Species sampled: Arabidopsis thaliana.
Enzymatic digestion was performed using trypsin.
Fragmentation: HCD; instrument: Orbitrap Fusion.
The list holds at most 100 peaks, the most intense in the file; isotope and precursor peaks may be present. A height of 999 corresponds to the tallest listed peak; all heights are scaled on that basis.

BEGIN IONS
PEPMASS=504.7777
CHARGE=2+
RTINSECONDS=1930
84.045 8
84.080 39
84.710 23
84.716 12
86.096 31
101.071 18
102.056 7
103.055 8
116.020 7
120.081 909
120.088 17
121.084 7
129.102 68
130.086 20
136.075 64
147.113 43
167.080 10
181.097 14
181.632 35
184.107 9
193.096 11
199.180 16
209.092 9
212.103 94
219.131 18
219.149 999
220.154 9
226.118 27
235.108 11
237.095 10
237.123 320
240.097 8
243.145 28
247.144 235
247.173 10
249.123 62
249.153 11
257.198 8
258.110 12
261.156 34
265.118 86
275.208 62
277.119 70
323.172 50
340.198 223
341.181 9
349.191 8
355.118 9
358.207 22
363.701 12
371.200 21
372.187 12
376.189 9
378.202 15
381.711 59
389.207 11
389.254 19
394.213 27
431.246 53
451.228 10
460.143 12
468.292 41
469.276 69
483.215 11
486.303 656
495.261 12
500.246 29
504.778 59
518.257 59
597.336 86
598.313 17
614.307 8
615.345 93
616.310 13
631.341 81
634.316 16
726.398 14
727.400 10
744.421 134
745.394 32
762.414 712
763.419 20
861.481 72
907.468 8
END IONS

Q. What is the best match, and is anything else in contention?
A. FVFEPNKK
ID confidence: 99%

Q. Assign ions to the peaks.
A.
y1	147.113
y2	275.208
y3	389.254
y4	486.303
y5	615.345
y6	762.414
y6^2+	381.711
y7	861.481
y7^2+	431.246
b2	247.144
b3	394.213
y1-18	129.102
y1-17	130.086
y2-18	257.198
y4-18	468.292
y4-17	469.276
y5-18	597.336
y5-17	598.313
y6-17	745.394
a2	219.149
precursor^2+	504.778
int(PN-28)	184.107
int(PN)	212.103
int(NK)	243.145
int(FE-28)	249.123
int(FE)	277.119
int(PNK)	340.198
int(VFE)	376.189
immonium E-18	84.045
immonium K-17	84.080
immonium E	102.056
immonium F	120.081
immonium F M+1	121.084
a2 M+1	220.154
y6 M+1	763.419

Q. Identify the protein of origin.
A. Bifunctional dTDP-4-dehydrorhamnose 3,5-epimerase/dTDP-4-dehydrorhamnose reductase (NRS/ER, Q9LQ04), residues 289 to 296 (other genes whose proteins hold it: 3).

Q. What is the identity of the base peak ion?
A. The identity of the m/z 219.149 peak is a2: the first 2 residues (FV), charge 1+, minus CO.

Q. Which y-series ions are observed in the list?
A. y1, y2, y3, y4, y5, y6 and y7.

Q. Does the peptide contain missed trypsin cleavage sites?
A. Yes: after K7 (1 in all).